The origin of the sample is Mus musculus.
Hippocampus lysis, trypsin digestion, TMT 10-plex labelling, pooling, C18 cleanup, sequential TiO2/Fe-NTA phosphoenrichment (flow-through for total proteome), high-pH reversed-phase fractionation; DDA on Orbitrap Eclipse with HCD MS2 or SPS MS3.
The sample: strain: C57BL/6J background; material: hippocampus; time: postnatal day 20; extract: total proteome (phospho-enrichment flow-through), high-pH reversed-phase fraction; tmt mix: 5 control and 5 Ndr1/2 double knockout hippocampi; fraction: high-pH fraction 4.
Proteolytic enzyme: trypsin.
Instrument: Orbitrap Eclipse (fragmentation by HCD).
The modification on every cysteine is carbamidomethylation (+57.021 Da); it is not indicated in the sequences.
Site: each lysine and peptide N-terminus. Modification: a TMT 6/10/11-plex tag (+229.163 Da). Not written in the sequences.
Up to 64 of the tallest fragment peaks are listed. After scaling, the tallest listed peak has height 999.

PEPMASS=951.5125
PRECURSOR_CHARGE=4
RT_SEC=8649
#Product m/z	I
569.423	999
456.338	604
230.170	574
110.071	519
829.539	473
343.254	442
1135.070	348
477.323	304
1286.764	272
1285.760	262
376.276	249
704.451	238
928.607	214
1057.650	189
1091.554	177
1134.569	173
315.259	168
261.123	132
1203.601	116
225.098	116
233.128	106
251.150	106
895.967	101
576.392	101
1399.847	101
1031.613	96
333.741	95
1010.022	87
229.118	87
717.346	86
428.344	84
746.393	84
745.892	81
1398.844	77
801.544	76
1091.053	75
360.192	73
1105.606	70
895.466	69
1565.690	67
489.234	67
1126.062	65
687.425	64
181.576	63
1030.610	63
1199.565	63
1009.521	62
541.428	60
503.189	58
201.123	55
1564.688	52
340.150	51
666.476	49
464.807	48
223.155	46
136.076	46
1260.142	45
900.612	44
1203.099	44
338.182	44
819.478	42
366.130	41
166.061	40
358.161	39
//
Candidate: LILPYVELDLHSYDLGIENRDATNDQVTK
Match probability: 0.99
Mods: only the fixed ones
Molecular formula: C164[13C]8H274N40[15N]2O54
Monoisotopic mass: 3802.0195 Da
Mass error: +0.4 ppm
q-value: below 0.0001
Protein's organism: Mus musculus
Order taken from the database: L8-D9, D14-L15, G16-E18, N19-D21, A22-N24
Peak identities: y1 = 376.276, y2 = 477.323, y3 = 576.392, y4 = 704.451, y5 = 819.478, y8 = 1105.606, y11^2+ = 745.892, y14^2+ = 895.466, y16^2+ = 1009.521, y17^2+ = 1091.053, y18^2+ = 1134.569, y19^2+ = 1203.099, b1 = 343.254, b2 = 456.338, b3 = 569.423, b4 = 666.476, b5 = 829.539, b6 = 928.607, b7 = 1057.650, b9 = 1285.760, b10 = 1398.844, y4-NH3 = 687.425, y9-NH3 = 1203.601, y18-NH3^2+ = 1126.062, a1 = 315.259, a2 = 428.344, a3 = 541.428, a5 = 801.544, a6 = 900.612, VT internal = 201.123, LH-CO internal = 223.155, HS internal = 225.098, VE internal = 229.118, PY-CO internal = 233.128, LH internal = 251.150, PY internal = 261.123, LHS internal = 338.182, ELD-H2O internal = 340.150, ELD internal = 358.161, PYV internal = 360.192, SYD internal = 366.130, PYVE internal = 489.234, HSYD internal = 503.189, PYVELD internal = 717.346, imm. H = 110.071, imm. Y = 136.076, tag ion = 230.170, y11^2+ isotope = 746.393, y14^2+ isotope = 895.967, y16^2+ isotope = 1010.022, y17^2+ isotope = 1091.554, y18^2+ isotope = 1135.070, b9 isotope = 1286.764, b10 isotope = 1399.847